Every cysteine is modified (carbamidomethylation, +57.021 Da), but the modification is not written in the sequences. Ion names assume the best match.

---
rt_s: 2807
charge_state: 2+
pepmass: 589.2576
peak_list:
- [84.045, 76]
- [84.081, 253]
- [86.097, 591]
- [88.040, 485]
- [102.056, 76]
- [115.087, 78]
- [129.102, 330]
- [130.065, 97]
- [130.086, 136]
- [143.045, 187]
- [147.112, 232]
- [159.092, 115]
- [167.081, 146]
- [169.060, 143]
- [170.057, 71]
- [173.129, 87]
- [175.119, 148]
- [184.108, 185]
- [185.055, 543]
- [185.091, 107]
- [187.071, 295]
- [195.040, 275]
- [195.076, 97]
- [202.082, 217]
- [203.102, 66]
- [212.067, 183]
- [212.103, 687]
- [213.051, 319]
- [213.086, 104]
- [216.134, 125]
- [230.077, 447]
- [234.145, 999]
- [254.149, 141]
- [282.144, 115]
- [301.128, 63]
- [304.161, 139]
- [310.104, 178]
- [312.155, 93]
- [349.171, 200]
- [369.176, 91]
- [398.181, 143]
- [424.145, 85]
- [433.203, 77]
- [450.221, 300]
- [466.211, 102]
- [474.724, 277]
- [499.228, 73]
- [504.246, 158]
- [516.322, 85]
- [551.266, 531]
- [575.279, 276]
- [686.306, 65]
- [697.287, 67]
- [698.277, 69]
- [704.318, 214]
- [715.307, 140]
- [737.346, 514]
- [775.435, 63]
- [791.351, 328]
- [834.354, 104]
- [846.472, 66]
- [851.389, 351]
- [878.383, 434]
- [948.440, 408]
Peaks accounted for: y1 = 147.112, y2 = 234.145, y3 = 349.171, y4 = 450.221, y5 = 551.266, y6 = 737.346, y6^2 = 369.176, y7 = 851.389, y8 = 948.440, y8^2 = 474.724, b2 = 230.077, y1-18 = 129.102, y1-17 = 130.086, y2-18 = 216.134, y7-17 = 834.354, y8-17^2 = 466.211, b2-18 = 212.067, b2-17 = 213.051, b3-17 = 310.104, b4-17 = 424.145, a1 = 88.040, a2 = 202.082, internal NP-28 = 184.108, internal TT-18 = 185.091, internal TT = 203.102, internal NP = 212.103, internal NW = 301.128, internal PNW = 398.181, internal PNWT = 499.228, internal PNWTTD = 715.307, immonium K-17 = 84.081, immonium W = 159.092
Top hit: DNPNWTTDSK (high, 99%)
Mods: none
Molecular formula: C49H72N14O20
Calculated mass: 1176.5047 Da
Error: -3.5 ppm
Intensity explained: 61%
Backbone bonds with an ion: 8 of 9
Protein: Lipoxygenase (VLXC, A0A0R0IYE6)
Organism: Glycine max
Observed mass: 1176.501 Da
Residues the ladder does not order: D1-N2
Likely interfering peptide: EGLSSEAAEER (2+, m/z 589.27): y1 = 175.119, b2 = 187.071, y2 = 304.161, y3 = 433.203, y5 = 575.279, y6 = 704.318, y7 = 791.351, y8 = 878.383

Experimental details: Organism of origin: Glycine max. Sample conditions: material: leaf; setting: growth chamber, vermiculite; time: 28 days after planting. Digestion was done with trypsin. Spectra were acquired on Q Exactive HF.